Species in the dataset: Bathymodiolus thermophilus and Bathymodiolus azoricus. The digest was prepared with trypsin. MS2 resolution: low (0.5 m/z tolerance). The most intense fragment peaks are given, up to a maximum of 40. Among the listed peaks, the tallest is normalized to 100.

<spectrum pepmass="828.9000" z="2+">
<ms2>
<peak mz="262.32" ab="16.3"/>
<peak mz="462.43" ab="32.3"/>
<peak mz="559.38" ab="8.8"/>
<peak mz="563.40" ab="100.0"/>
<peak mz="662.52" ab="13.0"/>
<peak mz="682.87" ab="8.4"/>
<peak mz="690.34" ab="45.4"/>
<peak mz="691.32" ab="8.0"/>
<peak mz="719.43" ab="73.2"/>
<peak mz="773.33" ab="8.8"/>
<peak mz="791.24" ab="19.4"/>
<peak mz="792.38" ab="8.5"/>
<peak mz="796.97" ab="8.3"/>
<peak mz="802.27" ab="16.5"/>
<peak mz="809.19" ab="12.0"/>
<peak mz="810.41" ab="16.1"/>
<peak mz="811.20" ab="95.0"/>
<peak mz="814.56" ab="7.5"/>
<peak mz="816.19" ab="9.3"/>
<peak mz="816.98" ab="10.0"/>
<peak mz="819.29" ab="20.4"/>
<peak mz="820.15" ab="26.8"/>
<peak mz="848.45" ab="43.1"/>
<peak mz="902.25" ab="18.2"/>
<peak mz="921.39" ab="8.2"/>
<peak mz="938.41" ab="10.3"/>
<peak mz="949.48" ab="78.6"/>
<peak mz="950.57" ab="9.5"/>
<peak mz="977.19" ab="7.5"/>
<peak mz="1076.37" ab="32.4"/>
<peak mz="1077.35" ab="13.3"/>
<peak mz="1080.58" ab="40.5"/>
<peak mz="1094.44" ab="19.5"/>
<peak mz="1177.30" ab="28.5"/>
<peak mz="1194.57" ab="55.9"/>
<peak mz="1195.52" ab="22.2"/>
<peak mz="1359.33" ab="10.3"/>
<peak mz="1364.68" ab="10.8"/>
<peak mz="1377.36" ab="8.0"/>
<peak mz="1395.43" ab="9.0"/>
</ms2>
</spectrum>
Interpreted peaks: [(262.32, "y2"), (462.43, "y4"), (559.38, "b5-H2O"), (563.40, "y5"), (662.52, "y6"), (682.87, "y13²⁺"), (690.34, "b6-H2O"), (719.43, "y7"), (820.15, "precursor-H2O²⁺"), (848.45, "y8"), (921.39, "b8-NH3"), (938.41, "b8"), (949.48, "y9"), (950.57, "y9 isotope"), (1080.58, "y10"), (1094.44, "b10"), (1194.57, "y11"), (1364.68, "y13")]
Sequence: EYGLNMTEGVTSISR
P(correct): 99%
Other candidates: none in contention
PTMs: none; Theoretical neutral mass: 1655.7825 Da; Error: +1.8 ppm; Explained intensity: 61%; Bond coverage: 10 of 14; Neutral mass: 1655.785 Da; Termini: one end was not made by the enzyme